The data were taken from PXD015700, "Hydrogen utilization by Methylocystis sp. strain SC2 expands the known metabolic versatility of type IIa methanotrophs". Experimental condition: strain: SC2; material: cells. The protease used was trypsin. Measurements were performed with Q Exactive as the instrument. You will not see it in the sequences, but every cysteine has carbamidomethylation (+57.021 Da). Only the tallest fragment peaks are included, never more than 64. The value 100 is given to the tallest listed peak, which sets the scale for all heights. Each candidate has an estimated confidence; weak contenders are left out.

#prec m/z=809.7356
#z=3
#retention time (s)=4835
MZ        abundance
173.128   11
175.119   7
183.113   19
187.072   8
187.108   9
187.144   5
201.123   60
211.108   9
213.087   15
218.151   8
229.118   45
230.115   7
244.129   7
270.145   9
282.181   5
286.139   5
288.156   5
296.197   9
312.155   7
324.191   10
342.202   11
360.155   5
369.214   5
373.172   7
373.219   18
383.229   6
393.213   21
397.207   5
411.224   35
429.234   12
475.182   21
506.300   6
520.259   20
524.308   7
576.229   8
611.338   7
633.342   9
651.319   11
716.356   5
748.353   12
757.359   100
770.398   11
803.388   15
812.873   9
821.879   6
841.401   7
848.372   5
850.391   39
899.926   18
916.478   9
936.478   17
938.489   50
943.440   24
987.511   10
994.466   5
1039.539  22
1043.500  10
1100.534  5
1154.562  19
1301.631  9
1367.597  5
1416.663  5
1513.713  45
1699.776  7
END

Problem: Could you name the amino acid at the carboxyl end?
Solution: K, that is, lysine.

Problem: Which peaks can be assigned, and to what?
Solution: y2 +AK = 218.151, y5 +CAA = 520.259, y6 +I = 633.342, y7 +H = 770.398, y9 +PA = 938.489, y10 +T = 1039.539, y11 +D = 1154.562, y12 +F = 1301.631, y12(2+) = 651.319, y13 +D = 1416.663, y14 +P = 1513.713, y14(2+) = 757.359, y15(2+) +E = 821.879, y16 +G = 1699.776, y16(2+) = 850.391, y17(2+) +V = 899.926, y18(2+) +S = 943.440, y20(2+) +SL = 1043.500, b2 +EV = 229.118, b3 +I = 342.202, b4 +S = 429.234, y14-H2O(2+) = 748.353, y15-H2O(2+) = 812.873, b2-H2O = 211.108, b3-H2O = 324.191, b4-H2O = 411.224, b5-H2O = 524.308, b6-H2O = 611.338, a2 = 201.123, int(GE) = 187.072, int(SV) = 187.108, int(PD) = 213.087, int(SVG) = 244.129, int(TPA) = 270.145, int(VGE) = 286.139, int(SLS) = 288.156, int(PDF) = 360.155, int(SVGE) = 373.172, int(PDFD) = 475.182, int(PDFDT) = 576.229

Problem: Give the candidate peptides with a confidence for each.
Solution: EVISLSVGEPDFDTPAHICAAAK (very high)